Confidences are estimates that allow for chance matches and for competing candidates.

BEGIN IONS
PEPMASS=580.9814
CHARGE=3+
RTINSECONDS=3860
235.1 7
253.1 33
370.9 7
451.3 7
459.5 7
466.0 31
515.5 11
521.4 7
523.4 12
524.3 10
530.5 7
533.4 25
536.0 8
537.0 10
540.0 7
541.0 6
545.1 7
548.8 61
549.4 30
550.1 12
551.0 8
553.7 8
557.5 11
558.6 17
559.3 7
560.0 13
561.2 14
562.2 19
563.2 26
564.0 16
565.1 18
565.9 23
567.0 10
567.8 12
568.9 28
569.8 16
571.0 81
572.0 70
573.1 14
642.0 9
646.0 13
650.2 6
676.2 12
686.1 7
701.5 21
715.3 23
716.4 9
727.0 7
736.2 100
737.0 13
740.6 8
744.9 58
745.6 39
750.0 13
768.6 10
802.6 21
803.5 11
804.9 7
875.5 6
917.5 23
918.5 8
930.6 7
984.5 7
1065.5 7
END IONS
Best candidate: HDPTPKPEAPVEKAPK (almost certain)
Chemical formula: C78H125N21O24
Monoisotopic mass: 1739.9206 Da
Precursor mass error: +1.0 ppm
Share of listed intensity explained: 27%
Bonds covered: 6 of 15
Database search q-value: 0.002
Residues whose order the peaks leave open: P3-T4, P5-K6, P7-A9, V11-K16
Peak labels: 235.1 (b2-H2O+); 253.1 (b2+); 451.3 (b4+); 533.4 (y10++); 536.0 (b10++); 646.0 (y12++); 676.2 (b6+); 736.2 (y14-H2O++); 740.6 (b14-H2O++); 744.9 (y14++); 768.6 (y7+); 802.6 (y15++); 1065.5 (y10+)

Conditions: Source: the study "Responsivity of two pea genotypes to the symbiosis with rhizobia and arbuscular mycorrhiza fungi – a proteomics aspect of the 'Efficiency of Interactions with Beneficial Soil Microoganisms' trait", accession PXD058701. The sample originates from Lathyrus oleraceus. Sample details: strain: k-8274 (cv. Vendevil, highly responsive); material: root; treatment: Rhizobium leguminosarum bv. viciae RCAM 1026 + arbuscular mycorrhizal fungi; time: 4 weeks growth; medium: non-sterile soil. Proteins were subjected to digestion with trypsin. Setup: LTQ Orbitrap, CID. Fragment masses are of low resolution, good to about 0.5 m/z.